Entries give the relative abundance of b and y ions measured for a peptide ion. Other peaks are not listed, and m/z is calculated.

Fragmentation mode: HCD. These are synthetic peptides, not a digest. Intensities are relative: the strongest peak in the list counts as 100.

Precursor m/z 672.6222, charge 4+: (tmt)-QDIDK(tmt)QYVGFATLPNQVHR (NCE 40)
120.081  35 immonium F; 175.119  23 y1; 312.178  9 y2;
327.178  1 y5^2; 358.229  5 b1; 375.704  14 y6^2;
411.246  8 y3; 473.256  18 b2; 529.816  18 b5^2;
539.305  9 y4; 586.340  4 b3; 593.845  63 b6^2;
653.348  20 y5; 675.377  53 b7^2; 701.367  17 b4;
724.911  28 b8^2; 750.401  100 y6; 751.399  35 y13^2;
753.422  66 b9^2; 826.956  28 b10^2; 862.475  17 b11^2;
863.485  14 y7; 912.998  4 b12^2; 964.532  9 y8;
1035.569  4 y9; 1058.625  1 b5; 1182.638  1 y10;
1186.683  3 b6; 1188.652  2 b17^2; 1239.659  4 y11;
1349.747  2 b7

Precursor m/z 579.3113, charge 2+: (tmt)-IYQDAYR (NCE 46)
175.119  100 y1; 338.182  11 y2; 343.254  58 b1;
409.219  78 y3; 506.318  36 b2; 524.246  7 y4;
634.376  15 b3; 652.305  4 y5; 749.403  64 b4;
815.368  9 y6; 820.440  5 b5

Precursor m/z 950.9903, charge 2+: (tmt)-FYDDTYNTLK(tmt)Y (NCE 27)
377.239  33 b1; 539.339  28 y2; 540.302  15 b2;
652.423  13 y3; 655.329  63 b3; 753.471  19 y4;
770.356  61 b4; 860.453  100 b10^2; 867.514  17 y5;
871.404  11 b5; 1030.577  12 y6; 1034.467  12 b6;
1131.625  62 y7; 1148.510  11 b7; 1246.652  61 y8;
1249.557  10 b8; 1361.679  13 y9; 1362.641  30 b9;
1524.742  22 y10

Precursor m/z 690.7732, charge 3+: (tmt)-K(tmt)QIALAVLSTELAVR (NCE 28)
175.119  15 y1; 294.218  8 b1^2; 414.789  31 b3^2;
450.308  38 b4^2; 458.309  15 y4; 506.850  62 b5^2;
542.368  85 b6^2; 591.902  100 b7^2; 648.444  62 b8^2;
688.399  15 y6; 775.431  46 y7; 807.006  23 b11^2;
863.548  15 b12^2; 888.515  38 y8; 899.066  8 b13^2;
948.600  8 b14^2; 987.583  23 y9; 1058.620  23 y10;
1171.704  8 y11; 1242.742  8 y12

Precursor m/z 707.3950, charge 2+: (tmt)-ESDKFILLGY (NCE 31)
182.081  33 y1; 239.103  32 y2; 352.187  17 y3;
418.721  16 b5^2; 465.271  6 y4; 475.263  19 b6^2;
531.805  16 b7^2; 588.347  4 b8^2; 689.367  36 b4;
836.435  74 b5; 949.519  100 b6; 1062.603  84 b7;
1175.687  11 b8; 1232.709  6 b9

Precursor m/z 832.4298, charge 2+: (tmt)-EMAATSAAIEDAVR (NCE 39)
175.119  62 y1; 274.187  7 y2; 345.224  100 y3;
359.213  64 b1; 460.251  24 y4; 490.253  33 b2;
561.290  31 b3; 589.294  4 y5; 632.328  21 b4;
702.378  3 y6; 733.375  12 b5; 773.415  5 y7;
820.407  11 b6; 844.452  5 y8; 891.444  12 b7;
931.484  7 y9; 962.481  21 b8; 1032.532  7 y10;
1075.566  4 b9; 1103.569  8 y11; 1174.606  9 y12;
1204.608  1 b10; 1305.647  10 y13; 1319.635  4 b11;
1489.741  2 b13

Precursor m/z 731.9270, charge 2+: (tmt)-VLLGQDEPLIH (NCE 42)
156.077  100 y1; 269.161  16 y2; 329.239  35 b1;
442.323  42 b2; 479.298  4 y4; 555.407  37 b3;
612.428  16 b4; 740.487  13 b5; 855.514  43 b6;
984.556  29 b7; 1081.609  5 b8; 1194.693  3 b9

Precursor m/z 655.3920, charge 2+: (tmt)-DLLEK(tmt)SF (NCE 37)
345.197  100 b1; 458.281  50 b2; 529.337  50 b5^2;
571.365  44 b3; 572.853  38 b6^2; 610.376  44 y3;
700.408  58 b4; 739.419  37 y4; 852.503  31 y5;
965.587  42 y6

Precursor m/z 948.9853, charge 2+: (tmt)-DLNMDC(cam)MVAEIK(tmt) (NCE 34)
345.197  69 b1; 376.276  100 y1; 458.281  31 b2;
489.360  62 y2; 572.324  39 b3; 618.402  32 y3;
689.440  52 y4; 703.365  20 b4; 788.508  24 y5;
818.392  66 b5; 919.548  12 y6; 978.422  25 b6;
1079.579  37 y7; 1109.463  26 b7; 1194.606  15 y8;
1208.531  26 b8; 1279.568  19 b9; 1325.646  7 y9;
1408.611  28 b10; 1439.689  9 y10; 1521.695  10 b11;
1552.773  5 y11